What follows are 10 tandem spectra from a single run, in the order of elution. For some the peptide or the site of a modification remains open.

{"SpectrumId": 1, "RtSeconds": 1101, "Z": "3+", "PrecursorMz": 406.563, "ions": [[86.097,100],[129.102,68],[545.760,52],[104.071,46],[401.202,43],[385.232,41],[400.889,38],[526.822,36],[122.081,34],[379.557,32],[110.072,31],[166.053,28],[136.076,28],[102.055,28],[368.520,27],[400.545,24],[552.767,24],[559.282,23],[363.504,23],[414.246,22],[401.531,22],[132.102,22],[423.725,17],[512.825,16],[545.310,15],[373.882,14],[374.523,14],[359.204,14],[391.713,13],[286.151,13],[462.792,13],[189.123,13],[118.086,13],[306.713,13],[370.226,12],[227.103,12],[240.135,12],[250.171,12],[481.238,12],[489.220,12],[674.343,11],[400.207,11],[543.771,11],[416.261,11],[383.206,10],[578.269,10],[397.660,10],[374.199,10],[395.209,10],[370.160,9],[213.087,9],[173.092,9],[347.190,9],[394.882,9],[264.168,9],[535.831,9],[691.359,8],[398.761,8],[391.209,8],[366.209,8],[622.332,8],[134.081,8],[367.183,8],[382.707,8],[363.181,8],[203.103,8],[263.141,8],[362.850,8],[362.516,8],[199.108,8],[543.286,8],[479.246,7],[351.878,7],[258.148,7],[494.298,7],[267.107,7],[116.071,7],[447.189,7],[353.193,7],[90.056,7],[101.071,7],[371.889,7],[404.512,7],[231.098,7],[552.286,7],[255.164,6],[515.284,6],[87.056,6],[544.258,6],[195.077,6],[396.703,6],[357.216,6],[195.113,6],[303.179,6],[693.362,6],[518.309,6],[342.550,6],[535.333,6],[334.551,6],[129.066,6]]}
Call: REKLIRQQM(ox), 0.98
PTMs: oxidation on M9
Elemental formula: C50H92N18O15S
Monoisotopic mass: 1216.6710 Da
Taxon: Homo sapiens
Identified fragments: 86.097 is immonium L/I, 101.071 is immonium Q, 102.055 is immonium E, 166.053 is y1, 255.164 is b4-H2O(2+), 264.168 is b4(2+), 286.151 is b2, 385.232 is p-CH4SO(3+), 398.761 is b6(2+), 400.889 is p-NH3(3+), 414.246 is b3, 462.792 is b7(2+), 518.309 is b8-NH3(2+), 526.822 is b8(2+), 578.269 is y4, 691.359 is y5

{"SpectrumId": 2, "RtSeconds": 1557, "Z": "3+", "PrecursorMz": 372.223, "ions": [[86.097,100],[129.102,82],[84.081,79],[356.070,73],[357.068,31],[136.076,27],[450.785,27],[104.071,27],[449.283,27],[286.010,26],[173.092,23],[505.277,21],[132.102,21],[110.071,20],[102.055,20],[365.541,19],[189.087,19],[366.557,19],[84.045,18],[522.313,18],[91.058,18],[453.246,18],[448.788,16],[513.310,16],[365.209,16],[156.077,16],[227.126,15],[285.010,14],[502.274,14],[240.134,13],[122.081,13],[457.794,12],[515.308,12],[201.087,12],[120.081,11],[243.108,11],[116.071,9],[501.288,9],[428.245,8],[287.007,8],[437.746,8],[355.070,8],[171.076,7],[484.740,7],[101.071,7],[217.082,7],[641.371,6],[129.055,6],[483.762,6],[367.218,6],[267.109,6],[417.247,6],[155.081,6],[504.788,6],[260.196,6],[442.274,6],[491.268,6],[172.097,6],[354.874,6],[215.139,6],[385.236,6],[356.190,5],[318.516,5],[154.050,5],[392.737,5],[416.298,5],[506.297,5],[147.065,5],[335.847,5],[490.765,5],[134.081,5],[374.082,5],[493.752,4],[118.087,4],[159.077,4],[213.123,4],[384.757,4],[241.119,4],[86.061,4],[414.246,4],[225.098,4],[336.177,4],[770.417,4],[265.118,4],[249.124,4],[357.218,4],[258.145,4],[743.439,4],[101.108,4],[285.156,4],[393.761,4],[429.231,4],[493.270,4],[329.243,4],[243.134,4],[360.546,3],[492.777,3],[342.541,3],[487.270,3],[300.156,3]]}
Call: AEQEKLKRL, 0.98
PTMs: none
Elemental formula: C48H87N15O15
Monoisotopic mass: 1113.6506 Da
Taxon: Homo sapiens
Identified fragments: 84.045 is immonium E-H2O, 84.081 is immonium K-NH3, 86.097 is immonium L/I, 101.071 is immonium Q, 101.108 is immonium K, 102.055 is immonium E, 132.102 is y1, 173.092 is a2, 201.087 is b2, 329.243 is y5(2+), 384.757 is y6-H2O(2+), 393.761 is y6(2+), 416.298 is y3, 448.788 is y7-H2O(2+), 449.283 is y7-NH3(2+), 457.794 is y7(2+), 513.310 is y8-H2O(2+), 522.313 is y8(2+)

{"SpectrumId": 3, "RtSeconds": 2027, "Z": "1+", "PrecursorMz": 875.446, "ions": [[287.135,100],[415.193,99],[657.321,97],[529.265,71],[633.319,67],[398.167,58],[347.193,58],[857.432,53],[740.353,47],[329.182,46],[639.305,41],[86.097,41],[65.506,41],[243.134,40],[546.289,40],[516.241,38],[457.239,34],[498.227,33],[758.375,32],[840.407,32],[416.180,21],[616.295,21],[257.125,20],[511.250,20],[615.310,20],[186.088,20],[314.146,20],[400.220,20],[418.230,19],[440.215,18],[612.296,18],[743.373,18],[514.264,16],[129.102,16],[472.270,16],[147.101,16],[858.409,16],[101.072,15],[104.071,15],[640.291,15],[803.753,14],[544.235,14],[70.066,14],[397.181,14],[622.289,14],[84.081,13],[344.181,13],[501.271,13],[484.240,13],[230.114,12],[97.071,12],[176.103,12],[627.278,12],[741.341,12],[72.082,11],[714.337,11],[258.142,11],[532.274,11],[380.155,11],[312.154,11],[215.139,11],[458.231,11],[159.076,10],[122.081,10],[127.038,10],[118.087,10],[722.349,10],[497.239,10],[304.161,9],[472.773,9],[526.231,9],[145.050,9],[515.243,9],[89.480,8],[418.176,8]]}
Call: IETGQQTV, 0.98
PTMs: none
Elemental formula: C36H62N10O15
Monoisotopic mass: 874.4396 Da
Taxon: Homo sapiens
Identified fragments: 72.082 is immonium V, 86.097 is immonium L/I, 101.072 is immonium Q, 118.087 is y1, 159.076 is TG internal, 186.088 is GQ internal, 215.139 is a2, 230.114 is QT internal, 243.134 is b2, 257.125 is QQ internal, 287.135 is TGQ internal, 314.146 is GQQ internal, 329.182 is y3-H2O, 344.181 is b3, 347.193 is y3, 415.193 is TGQQ internal, 416.180 is ETGQ internal, 457.239 is y4-H2O, 458.231 is y4-NH3, 501.271 is a5, 511.250 is b5-H2O, 514.264 is y5-H2O, 515.243 is y5-NH3, 529.265 is b5, 532.274 is y5, 615.310 is y6-H2O, 616.295 is y6-NH3, 633.319 is y6, 639.305 is b6-H2O, 640.291 is b6-NH3, 657.321 is b6, 740.353 is b7-H2O, 741.341 is b7-NH3, 758.375 is b7, 857.432 is p-H2O, 858.409 is p-NH3

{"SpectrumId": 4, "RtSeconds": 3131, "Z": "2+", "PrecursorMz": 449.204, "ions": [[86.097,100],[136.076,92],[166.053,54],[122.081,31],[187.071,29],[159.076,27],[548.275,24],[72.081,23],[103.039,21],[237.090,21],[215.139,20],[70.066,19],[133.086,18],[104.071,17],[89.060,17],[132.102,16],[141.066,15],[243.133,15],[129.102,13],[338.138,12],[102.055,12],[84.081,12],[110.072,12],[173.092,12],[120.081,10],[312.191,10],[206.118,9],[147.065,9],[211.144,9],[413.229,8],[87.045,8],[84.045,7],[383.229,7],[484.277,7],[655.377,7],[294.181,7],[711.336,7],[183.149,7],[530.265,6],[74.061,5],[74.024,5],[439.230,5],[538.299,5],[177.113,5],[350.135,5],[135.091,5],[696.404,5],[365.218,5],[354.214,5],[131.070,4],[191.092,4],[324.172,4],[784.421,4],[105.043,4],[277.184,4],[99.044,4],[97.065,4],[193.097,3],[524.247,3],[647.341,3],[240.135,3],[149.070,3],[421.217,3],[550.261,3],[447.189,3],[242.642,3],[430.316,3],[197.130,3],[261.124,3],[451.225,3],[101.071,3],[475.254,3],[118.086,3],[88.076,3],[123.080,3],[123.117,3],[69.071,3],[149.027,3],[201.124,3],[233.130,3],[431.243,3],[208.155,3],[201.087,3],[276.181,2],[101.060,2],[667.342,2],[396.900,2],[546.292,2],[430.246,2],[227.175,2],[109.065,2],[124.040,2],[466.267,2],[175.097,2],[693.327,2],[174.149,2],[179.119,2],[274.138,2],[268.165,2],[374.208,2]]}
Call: GEYPLTAM(ox), 0.99
PTMs: oxidation on M8
Elemental formula: C39H60N8O14S
Monoisotopic mass: 896.3950 Da
Taxon: Homo sapiens
Identified fragments: 70.066 is immonium P, 74.061 is immonium T, 84.045 is immonium E-H2O, 86.097 is immonium L/I, 102.055 is immonium E, 136.076 is immonium Y, 159.076 is a2, 166.053 is y1, 173.092 is y2-CH4SO, 183.149 is PL-CO internal, 187.071 is b2, 197.130 is LT-H2O internal, 211.144 is PL internal, 215.139 is LT internal, 233.130 is YP-CO internal, 237.090 is y2, 261.124 is YP internal, 274.138 is y3-CH4SO, 294.181 is PLT-H2O internal, 312.191 is PLT internal, 338.138 is y3, 350.135 is b3, 374.208 is YPL internal, 383.229 is PLTA internal, 447.189 is b4, 451.225 is y4, 475.254 is YPLT internal, 484.277 is y5-CH4SO, 530.265 is y5-H2O, 548.275 is y5, 647.341 is y6-CH4SO, 693.327 is y6-H2O, 711.336 is y6

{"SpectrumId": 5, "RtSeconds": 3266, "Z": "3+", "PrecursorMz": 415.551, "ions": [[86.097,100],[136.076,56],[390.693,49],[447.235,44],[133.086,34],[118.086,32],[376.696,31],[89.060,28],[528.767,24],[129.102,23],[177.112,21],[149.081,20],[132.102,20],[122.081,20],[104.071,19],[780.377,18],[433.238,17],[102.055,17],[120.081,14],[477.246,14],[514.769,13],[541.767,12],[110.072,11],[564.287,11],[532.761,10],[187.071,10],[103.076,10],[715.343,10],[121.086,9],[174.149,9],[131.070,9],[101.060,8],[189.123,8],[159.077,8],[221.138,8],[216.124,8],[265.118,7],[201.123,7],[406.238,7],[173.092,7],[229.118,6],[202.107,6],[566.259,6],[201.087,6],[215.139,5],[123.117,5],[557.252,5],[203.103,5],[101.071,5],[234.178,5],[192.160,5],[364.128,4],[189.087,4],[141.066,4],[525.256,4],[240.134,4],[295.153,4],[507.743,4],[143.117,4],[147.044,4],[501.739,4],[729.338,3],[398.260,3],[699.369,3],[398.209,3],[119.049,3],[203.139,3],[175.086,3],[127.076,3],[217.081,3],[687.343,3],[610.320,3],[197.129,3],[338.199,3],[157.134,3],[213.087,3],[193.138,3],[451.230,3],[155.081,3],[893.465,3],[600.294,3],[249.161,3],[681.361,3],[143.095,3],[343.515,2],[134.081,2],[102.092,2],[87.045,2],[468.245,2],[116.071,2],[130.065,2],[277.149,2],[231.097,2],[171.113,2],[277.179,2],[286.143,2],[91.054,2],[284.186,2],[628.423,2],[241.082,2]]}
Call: YERPPHLYAV, 0.98
PTMs: none
Elemental formula: C59H85N15O15
Monoisotopic mass: 1243.6350 Da
Taxon: Homo sapiens
Identified fragments: 86.097 is immonium L/I, 102.055 is immonium E, 110.072 is immonium H, 118.086 is y1, 136.076 is immonium Y, 171.113 is y2-H2O, 189.123 is y2, 265.118 is a2, 390.693 is b6(2+), 447.235 is b7(2+), 528.767 is b8(2+), 564.287 is b9(2+), 780.377 is b6, 893.465 is b7

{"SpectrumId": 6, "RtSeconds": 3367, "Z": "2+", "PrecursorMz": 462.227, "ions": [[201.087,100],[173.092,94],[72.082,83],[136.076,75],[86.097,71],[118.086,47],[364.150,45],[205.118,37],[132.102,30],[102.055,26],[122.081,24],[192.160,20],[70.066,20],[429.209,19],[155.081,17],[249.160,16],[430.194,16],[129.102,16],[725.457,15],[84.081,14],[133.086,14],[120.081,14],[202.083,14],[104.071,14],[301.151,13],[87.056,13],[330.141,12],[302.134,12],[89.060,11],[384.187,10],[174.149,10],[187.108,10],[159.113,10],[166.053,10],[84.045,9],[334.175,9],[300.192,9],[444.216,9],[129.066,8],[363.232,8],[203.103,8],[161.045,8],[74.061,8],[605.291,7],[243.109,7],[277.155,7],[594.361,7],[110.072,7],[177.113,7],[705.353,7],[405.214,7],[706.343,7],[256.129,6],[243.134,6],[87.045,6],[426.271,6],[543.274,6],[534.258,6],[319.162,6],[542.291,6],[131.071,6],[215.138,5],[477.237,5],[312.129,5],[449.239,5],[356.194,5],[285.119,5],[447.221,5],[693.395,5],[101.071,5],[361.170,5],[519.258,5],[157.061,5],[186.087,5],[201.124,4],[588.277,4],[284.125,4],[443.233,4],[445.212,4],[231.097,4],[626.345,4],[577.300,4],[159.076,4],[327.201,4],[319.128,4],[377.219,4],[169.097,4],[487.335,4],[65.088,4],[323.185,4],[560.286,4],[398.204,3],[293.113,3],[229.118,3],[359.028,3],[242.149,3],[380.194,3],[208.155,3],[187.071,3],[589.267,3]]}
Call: AEYLGANSV, 0.99
PTMs: none
Elemental formula: C40H62N10O15
Monoisotopic mass: 922.4396 Da
Taxon: Homo sapiens
Identified fragments: 72.082 is immonium V, 84.045 is immonium E-H2O, 86.097 is immonium L/I, 87.056 is immonium N, 101.071 is GA-CO internal, 102.055 is immonium E, 118.086 is y1, 129.066 is GA internal, 136.076 is immonium Y, 173.092 is a2, 186.087 is AN internal, 187.108 is y2-H2O, 201.087 is b2, 202.083 is NS internal, 205.118 is y2, 242.149 is LGA internal, 243.109 is GAN internal, 249.160 is YL-CO internal, 277.155 is YL internal, 293.113 is EY internal, 301.151 is y3-H2O, 302.134 is y3-NH3, 319.162 is y3, 330.141 is GANS internal, 334.175 is YLG internal, 356.194 is LGAN internal, 364.150 is b3, 405.214 is YLGA internal, 429.209 is y5-H2O, 430.194 is y5-NH3, 447.221 is y5, 449.239 is a4, 477.237 is b4, 534.258 is b5, 542.291 is y6-H2O, 543.274 is y6-NH3, 577.300 is a6, 605.291 is b6, 705.353 is y7-H2O, 706.343 is y7-NH3

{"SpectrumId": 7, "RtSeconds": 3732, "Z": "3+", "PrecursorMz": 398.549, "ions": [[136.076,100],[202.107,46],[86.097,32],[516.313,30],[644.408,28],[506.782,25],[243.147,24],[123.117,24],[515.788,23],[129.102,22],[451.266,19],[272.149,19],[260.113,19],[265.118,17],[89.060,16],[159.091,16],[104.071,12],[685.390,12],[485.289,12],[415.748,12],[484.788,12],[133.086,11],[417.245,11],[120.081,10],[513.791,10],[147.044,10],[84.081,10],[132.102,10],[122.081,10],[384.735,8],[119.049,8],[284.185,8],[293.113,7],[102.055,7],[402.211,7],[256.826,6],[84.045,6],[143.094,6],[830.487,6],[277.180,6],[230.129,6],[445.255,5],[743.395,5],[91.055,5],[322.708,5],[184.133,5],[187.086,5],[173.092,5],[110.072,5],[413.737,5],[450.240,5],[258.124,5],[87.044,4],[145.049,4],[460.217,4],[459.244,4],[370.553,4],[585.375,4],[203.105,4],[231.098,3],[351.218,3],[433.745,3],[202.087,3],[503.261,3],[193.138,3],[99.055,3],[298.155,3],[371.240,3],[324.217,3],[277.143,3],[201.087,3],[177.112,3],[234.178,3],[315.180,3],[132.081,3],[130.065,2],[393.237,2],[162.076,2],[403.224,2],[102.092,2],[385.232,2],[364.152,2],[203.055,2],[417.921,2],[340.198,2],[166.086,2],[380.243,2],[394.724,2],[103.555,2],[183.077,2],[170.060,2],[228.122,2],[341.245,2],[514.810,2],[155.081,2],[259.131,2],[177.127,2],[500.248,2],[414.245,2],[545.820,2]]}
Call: YEAWKVREL, 0.99
PTMs: none
Elemental formula: C56H84N14O15
Monoisotopic mass: 1192.6241 Da
Taxon: Homo sapiens
Identified fragments: 84.045 is immonium E-H2O, 84.081 is immonium K-NH3, 86.097 is immonium L/I, 102.055 is immonium E, 132.102 is y1, 136.076 is immonium Y, 159.091 is immonium W, 265.118 is a2, 293.113 is b2, 322.708 is y5(2+), 364.152 is b3, 415.748 is y6(2+), 417.245 is y3, 451.266 is y7(2+), 485.289 is AWKV internal, 506.782 is y8-H2O(2+), 515.788 is y8(2+), 516.313 is y4, 644.408 is y5, 830.487 is y6

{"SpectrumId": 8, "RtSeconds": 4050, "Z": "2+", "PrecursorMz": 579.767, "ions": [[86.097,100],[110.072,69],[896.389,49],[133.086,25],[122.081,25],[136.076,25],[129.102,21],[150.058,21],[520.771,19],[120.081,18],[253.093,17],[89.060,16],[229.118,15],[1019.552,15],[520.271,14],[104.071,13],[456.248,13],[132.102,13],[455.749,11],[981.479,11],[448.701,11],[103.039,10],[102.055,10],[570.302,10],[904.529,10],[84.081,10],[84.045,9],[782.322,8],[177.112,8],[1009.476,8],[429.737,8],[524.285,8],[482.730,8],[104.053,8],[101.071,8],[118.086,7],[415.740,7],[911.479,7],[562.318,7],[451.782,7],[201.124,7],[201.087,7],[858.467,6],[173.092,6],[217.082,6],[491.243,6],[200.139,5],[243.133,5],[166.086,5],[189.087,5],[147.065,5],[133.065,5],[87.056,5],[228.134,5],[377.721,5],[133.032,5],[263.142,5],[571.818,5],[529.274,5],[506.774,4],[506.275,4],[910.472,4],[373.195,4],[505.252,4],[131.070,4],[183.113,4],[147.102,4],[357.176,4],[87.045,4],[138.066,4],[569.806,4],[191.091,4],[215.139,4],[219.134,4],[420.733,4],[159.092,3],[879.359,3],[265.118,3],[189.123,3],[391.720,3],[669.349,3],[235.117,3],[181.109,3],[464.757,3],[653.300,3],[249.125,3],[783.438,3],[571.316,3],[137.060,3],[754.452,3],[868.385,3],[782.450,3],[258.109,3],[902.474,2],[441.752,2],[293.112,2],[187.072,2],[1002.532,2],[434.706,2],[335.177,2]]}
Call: YERGFENIM, 0.80; alternatively none of these, 0.20
Identified fragments: 84.045 is immonium E-H2O, 86.097 is immonium L/I, 87.056 is immonium N, 102.055 is immonium E, 104.053 is immonium M, 120.081 is immonium F, 136.076 is immonium Y, 150.058 is y1, 263.142 is y2, 265.118 is a2, 293.112 is b2, 357.176 is ENI internal, 448.701 is b7(2+), 653.300 is b5, 879.359 is b7-NH3, 896.389 is b7, 981.479 is a8, 1009.476 is b8

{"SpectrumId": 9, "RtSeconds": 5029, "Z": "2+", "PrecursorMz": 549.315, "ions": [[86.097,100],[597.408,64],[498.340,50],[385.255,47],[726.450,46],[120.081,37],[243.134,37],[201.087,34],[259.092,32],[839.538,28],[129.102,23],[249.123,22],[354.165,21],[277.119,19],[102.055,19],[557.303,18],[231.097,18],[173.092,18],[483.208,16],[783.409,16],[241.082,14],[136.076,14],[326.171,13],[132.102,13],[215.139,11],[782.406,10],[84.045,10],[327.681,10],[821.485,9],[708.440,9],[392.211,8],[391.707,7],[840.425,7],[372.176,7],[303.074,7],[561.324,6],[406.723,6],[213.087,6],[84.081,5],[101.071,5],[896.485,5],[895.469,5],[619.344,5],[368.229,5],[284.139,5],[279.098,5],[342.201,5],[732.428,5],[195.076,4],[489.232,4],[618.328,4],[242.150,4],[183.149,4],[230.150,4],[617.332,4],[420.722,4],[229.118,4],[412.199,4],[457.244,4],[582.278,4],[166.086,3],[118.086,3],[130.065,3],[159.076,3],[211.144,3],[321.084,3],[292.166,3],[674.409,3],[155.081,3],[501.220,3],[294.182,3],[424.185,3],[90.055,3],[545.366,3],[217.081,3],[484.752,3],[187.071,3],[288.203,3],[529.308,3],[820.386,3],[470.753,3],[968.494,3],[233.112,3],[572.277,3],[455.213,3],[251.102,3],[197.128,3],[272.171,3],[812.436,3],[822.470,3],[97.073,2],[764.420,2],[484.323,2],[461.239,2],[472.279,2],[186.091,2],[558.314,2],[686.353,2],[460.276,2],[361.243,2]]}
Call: EELEVLPRL, 0.99
PTMs: none
Elemental formula: C49H84N12O16
Monoisotopic mass: 1096.6128 Da
Taxon: Homo sapiens
Identified fragments: 84.045 is immonium E-H2O, 86.097 is immonium L/I, 102.055 is a1, 132.102 is y1, 183.149 is LP-CO internal, 211.144 is LP internal, 215.139 is EL-CO internal, 229.118 is EV internal, 231.097 is a2, 241.082 is b2-H2O, 243.134 is EL internal, 259.092 is b2, 288.203 is y2, 342.201 is LEV internal, 354.165 is b3-H2O, 368.229 is y3-NH3, 372.176 is b3, 385.255 is y3, 483.208 is b4-H2O, 498.340 is y4, 501.220 is b4, 582.278 is b5-H2O, 597.408 is y5, 708.440 is y6-H2O, 726.450 is y6, 839.538 is y7

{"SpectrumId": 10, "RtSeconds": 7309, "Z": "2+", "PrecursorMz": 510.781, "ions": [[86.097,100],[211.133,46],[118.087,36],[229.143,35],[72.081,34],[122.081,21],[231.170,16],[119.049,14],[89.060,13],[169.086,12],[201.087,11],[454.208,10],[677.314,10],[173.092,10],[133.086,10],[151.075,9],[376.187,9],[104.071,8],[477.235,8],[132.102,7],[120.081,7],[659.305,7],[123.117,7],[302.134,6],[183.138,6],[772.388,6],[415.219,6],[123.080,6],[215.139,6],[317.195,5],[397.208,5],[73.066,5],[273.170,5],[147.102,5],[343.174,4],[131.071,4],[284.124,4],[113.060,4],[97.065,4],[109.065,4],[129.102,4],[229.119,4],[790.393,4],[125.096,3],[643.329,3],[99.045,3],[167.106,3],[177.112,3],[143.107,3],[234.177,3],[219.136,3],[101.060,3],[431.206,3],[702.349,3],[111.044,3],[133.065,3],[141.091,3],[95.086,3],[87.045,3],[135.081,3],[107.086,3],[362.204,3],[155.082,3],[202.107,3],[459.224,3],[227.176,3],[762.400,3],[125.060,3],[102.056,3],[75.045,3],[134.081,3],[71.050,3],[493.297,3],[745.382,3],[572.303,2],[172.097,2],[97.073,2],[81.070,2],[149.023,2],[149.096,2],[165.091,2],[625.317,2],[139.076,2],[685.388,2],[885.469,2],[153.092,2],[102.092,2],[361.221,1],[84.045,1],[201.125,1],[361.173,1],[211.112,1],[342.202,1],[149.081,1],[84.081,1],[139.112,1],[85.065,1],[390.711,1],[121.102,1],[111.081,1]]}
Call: AETLFDILV, 0.90
PTMs: none
Elemental formula: C48H77N9O15
Monoisotopic mass: 1019.5539 Da
Taxon: Homo sapiens
Identified fragments: 72.081 is immonium V, 84.045 is immonium E-H2O, 86.097 is immonium L/I, 102.056 is immonium E, 118.087 is y1, 120.081 is immonium F, 173.092 is a2, 201.087 is b2, 231.170 is y2, 284.124 is b3-H2O, 302.134 is b3, 342.202 is DIL internal, 376.187 is LFD internal, 397.208 is b4-H2O, 415.219 is b4, 477.235 is TLFD internal, 659.305 is b6-H2O, 677.314 is b6, 762.400 is a7, 772.388 is b7-H2O, 790.393 is b7, 885.469 is b8-H2O

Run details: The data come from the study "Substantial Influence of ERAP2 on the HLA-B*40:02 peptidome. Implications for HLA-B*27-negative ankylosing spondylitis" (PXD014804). The biological material was derived from Homo sapiens. Sample details: strain: HMy2.C1R transfected with HLA-B*40:02; material: B lymphoblastoid cells; extract: HLA class I-bound peptides (W6/32 immunoaffinity, acid elution). No protease step here; the peptides were measured undigested. Which instrument and fragmentation? Q Exactive and HCD.